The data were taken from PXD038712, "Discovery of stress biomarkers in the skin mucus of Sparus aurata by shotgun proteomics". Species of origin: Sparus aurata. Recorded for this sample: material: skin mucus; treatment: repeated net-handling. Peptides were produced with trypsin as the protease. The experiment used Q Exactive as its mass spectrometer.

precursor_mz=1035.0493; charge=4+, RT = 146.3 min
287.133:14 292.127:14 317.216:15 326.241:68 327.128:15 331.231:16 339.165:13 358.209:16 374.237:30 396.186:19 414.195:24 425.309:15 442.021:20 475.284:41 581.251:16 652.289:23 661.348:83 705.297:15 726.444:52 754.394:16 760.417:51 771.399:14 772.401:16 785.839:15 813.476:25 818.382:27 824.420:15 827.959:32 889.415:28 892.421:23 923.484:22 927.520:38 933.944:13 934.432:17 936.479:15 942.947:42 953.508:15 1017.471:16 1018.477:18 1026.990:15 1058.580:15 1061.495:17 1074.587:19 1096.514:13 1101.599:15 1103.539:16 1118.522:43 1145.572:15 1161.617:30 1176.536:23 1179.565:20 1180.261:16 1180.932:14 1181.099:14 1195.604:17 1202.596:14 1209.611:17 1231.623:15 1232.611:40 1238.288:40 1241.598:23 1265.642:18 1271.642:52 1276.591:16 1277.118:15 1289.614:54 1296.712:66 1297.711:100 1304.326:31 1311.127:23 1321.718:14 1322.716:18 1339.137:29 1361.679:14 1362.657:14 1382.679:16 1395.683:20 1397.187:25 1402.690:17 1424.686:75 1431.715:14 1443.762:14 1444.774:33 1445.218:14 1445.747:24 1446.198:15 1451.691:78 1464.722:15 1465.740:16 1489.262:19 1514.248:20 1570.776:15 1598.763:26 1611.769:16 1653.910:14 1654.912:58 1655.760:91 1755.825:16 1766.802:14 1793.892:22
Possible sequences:
1) ILVVSSTGQLLHVIGGPESGRQDGDLFEASFNSPQGLAIK, 90%
Mods: none | Elemental formula: C183H294N50O59 | Calculated mass: 4136.1542 Da | Share of listed intensity explained: 17% | Cleavages seen: 14 of 39 | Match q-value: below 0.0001 | Protein: NHL repeat-containing protein 2 (NHLRC2, A0A671X1Z6) | Location: 243-282 | Precursor neutral mass: 4136.168 Da | Order not fixed by the main ion series: T7-H12, G15-D23, G24-A29, P34-L37, A38-K40
Matched peaks: 331.231: y3 +AIK; 726.444: y7; 813.476: y8 +S; 927.520: y9 +N; 1074.587: y10 +F; 1161.617: y11 +S; 1793.892: y17; 1339.137: y26++; 1395.683: y27++ +I; 1445.218: y28++ +V; 1180.261: y34+++; 1238.288: y36+++ +SS; 1304.326: y38+++ +VV; 326.241: b3 +ILV; 425.309: b4 +V